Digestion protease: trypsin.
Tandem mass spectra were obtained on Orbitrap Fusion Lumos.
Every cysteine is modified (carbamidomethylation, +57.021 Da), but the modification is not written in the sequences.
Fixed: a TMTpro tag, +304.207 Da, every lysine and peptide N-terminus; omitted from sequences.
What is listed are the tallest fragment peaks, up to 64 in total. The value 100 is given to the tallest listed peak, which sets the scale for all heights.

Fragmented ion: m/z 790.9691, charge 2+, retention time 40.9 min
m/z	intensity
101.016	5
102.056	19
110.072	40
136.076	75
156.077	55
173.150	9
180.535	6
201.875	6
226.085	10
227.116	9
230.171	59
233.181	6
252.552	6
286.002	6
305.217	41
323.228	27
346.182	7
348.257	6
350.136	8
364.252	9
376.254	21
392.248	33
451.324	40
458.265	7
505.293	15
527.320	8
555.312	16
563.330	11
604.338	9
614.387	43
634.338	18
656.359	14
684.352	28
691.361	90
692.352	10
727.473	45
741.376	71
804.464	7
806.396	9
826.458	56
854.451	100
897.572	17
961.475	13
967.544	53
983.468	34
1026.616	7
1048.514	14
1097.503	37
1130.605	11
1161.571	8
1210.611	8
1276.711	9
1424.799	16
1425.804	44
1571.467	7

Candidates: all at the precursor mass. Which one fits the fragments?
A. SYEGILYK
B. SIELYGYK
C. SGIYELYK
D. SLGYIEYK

Pick A, SYEGILYK. Per candidate, the matched b and y ions number 12 for A, 5 for B, 7 for C and 5 for D.

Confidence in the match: 99%
Explained peaks: y1 (451.324), y2 (614.387), y3 (727.473), y5 (897.572), y6 (1026.616), b1 (392.248), b2 (555.312), b3 (684.352), b4 (741.376), b5 (854.451), b6 (967.544), b7 (1130.605), y6-NH3++ (505.293), a1 (364.252), a2 (527.320), a3 (656.359), internal-YEG (350.136), imm. E (102.056), imm. Y (136.076), cleaved tag (305.217)